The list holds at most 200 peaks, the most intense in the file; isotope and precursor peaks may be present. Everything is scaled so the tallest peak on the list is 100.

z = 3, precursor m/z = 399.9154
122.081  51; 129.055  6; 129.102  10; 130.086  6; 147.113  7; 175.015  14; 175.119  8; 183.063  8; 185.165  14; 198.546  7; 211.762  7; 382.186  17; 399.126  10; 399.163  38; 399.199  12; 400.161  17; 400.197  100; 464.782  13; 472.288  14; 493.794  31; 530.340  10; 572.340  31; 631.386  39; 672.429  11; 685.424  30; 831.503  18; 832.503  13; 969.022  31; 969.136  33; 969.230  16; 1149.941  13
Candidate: VLGPSLTKINR
P(correct): 0.99
Could also be: none found
Molecular formula: C53H96N16O15; Monoisotopic mass: 1196.7241 Da; Precursor mass error: +0.2 ppm; Intensity explained: 18%; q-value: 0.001; Protein: Ribosomal protein L10a (SS50377_10136, V6LY04); Location: 122-132
Annotation: 175.119 y1 | 185.165 a2 | 464.782 y8(2+) | 530.340 y4 | 631.386 y5 | 831.503 y7 | 832.503 y7+i

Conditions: The sample is from Spironucleus salmonicida. Recorded for this sample: extract: native anti-HA co-immunoprecipitation eluate. enzyme=trypsin. MS instrument: Orbitrap Fusion Lumos.